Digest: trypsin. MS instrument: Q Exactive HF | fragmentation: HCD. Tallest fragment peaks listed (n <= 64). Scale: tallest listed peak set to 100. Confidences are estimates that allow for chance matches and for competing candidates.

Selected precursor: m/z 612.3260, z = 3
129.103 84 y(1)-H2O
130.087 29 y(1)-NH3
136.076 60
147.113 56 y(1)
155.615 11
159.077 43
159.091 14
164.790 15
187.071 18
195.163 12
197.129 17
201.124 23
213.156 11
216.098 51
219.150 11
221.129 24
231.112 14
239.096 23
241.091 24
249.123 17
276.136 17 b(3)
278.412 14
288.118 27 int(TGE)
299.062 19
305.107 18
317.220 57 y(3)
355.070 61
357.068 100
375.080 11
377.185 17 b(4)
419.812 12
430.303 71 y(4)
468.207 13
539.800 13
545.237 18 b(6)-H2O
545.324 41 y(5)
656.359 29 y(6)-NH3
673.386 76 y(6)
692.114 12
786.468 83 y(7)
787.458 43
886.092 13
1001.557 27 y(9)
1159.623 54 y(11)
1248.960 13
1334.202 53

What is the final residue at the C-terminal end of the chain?
K, that is, lysine.

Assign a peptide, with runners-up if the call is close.
  GAFTGEISASQLQDLGIK: 99%